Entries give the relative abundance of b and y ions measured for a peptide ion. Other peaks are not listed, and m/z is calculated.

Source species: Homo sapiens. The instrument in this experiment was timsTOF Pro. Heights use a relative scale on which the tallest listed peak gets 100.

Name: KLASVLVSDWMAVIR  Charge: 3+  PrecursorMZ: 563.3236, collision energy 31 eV
913.535   36 b9
775.428   92 y6
711.476   100 b7
612.408   47 b6
589.349   64 y5
499.324   68 b5
458.309   50 y4

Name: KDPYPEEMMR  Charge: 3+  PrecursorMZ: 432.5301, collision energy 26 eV
859.383   33 b7
792.338   43 y6
730.341   14 b6
695.285   52 y5
601.298   24 b5
566.242   35 y4
504.245   100 b4
478.204   38 y7²⁺
437.200   51 y3
396.673   32 y6²⁺
341.182   55 b3
306.159   32 y2
244.129   35 b2

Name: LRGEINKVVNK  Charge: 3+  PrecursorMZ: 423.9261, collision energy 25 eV
811.478   31 b7
701.430   18 y6
683.383   37 b6
587.388   42 y5
569.341   52 b5
459.293   55 y4
456.257   100 b4
455.777   72 b8²⁺
406.243   49 b7²⁺
360.224   33 y3
261.156   7 y2

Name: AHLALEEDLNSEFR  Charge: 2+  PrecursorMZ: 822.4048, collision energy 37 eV
1009.458   48 y8
992.505   57 b9
765.389   58 y6
652.305   55 y5
635.351   45 b6
506.309   20 b5
322.187   100 y2

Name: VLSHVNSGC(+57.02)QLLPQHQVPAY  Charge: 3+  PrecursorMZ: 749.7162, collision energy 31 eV
1308.673   14 b12
1195.589   36 b11
1052.552   26 y9
1033.534   40 b19²⁺
949.489   79 b17²⁺
939.468   100 y8
899.954   61 b16²⁺
842.416   14 y7
835.925   69 b15²⁺
794.416   31 b8
737.394   45 b7
727.366   36 y12²⁺
714.357   52 y6
654.840   38 b12²⁺
650.362   45 b6
598.298   50 b11²⁺
577.298   43 y5
541.756   59 b10²⁺
536.319   68 b5
526.780   56 y9²⁺
477.727   68 b9²⁺
470.238   52 y8²⁺
449.239   57 y4
437.251   13 b4
397.711   6 b8²⁺
350.171   84 y3

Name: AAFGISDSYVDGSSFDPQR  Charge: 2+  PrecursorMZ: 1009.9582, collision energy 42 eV
1619.686   25 b16
1559.661   29 y14
1504.659   24 b15
1472.629   35 y13
1357.602   20 y12
1270.570   33 y11
1270.559   17 b13
1107.506   20 y10
1011.478   29 b10
1008.438   26 y9
912.410   37 b9
893.411   40 y8
836.390   24 y7
749.358   44 y6
749.346   50 b8
662.326   60 y5
662.314   35 b7
547.287   21 b6
515.257   100 y4
460.255   54 b5
400.230   64 y3
347.171   53 b4
303.178   64 y2
290.150   19 b3

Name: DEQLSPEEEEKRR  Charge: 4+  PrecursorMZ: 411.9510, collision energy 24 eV
846.443   38 y6
717.400   38 y5
636.831   37 y10²⁺
580.289   27 y9²⁺
536.773   86 y8²⁺
488.246   100 y7²⁺
486.219   31 b4
423.725   51 y6²⁺
373.135   39 b3
359.204   76 y5²⁺
294.682   42 y4²⁺

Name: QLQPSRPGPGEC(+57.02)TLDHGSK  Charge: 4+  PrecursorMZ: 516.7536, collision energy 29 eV
1046.457   53 y9
917.415   50 y8
887.420   48 b16²⁺
847.899   60 y16²⁺
761.378   73 b14²⁺
757.384   58 y7
677.806   90 y13²⁺
656.336   70 y6
629.280   54 y12²⁺
552.243   81 y10²⁺
543.252   45 y5
523.732   81 y9²⁺
509.775   63 b10²⁺
428.225   100 y4
291.166   82 y3
242.150   59 b2

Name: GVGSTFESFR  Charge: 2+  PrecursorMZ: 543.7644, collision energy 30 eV
930.432   100 y8
873.410   63 y7
786.378   50 y6
685.330   65 y5
538.262   100 y4
409.219   40 y3

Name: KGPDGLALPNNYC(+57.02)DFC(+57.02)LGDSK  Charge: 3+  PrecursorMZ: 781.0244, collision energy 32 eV
1378.540   37 y11
1264.497   19 y10
1240.632   27 b12
1101.434   32 y9
1077.569   34 b11
1054.464   29 b19²⁺
963.526   24 b10
941.403   51 y8
849.483   51 b9
831.883   62 b15²⁺
826.376   94 y7
795.322   50 y13²⁺
758.348   62 b14²⁺
752.430   100 b8
679.308   53 y6
639.346   73 b7
632.752   76 y10²⁺
620.820   60 b12²⁺
568.309   40 b6
551.221   48 y9²⁺
539.288   74 b11²⁺
519.277   93 y5
425.245   56 b9²⁺
406.193   89 y4
340.158   5 y6²⁺
234.145   58 y2

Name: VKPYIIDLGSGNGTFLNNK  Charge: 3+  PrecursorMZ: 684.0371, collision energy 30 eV
1336.649   14 y13
1108.538   30 y11
1051.517   22 y10
999.587   37 b9
964.485   36 y9
942.566   43 b8
911.970   38 y17²⁺
907.463   5 y8
895.478   11 b17²⁺
829.482   72 b7
793.420   45 y7
736.399   47 y6
725.370   47 y14²⁺
714.455   56 b6
657.856   52 b13²⁺
635.351   43 y5
629.346   35 b12²⁺
611.315   52 y12²⁺
601.371   49 b5
554.773   66 y11²⁺
526.262   83 y10²⁺
500.297   44 b9²⁺
488.287   44 b4
488.283   51 y4
454.235   60 y8²⁺
375.199   100 y3
368.703   41 y6²⁺
261.156   47 y2

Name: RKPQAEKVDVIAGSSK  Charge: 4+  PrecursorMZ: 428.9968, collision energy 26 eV
838.489   27 b7
776.415   29 y8
710.394   39 b6
661.388   22 y7
581.352   22 b5
576.330   30 b10²⁺
562.320   61 y6
526.796   100 b9²⁺
510.315   30 b4
449.235   61 y5
419.748   73 b7²⁺
378.198   27 y4
321.177   51 y3
285.203   65 b2

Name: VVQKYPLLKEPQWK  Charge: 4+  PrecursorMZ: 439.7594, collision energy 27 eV
1138.662   86 y9
928.525   46 y7
815.441   11 y6
687.346   59 y5
569.835   85 y9²⁺
558.303   50 y4
464.766   100 y7²⁺
333.192   67 y2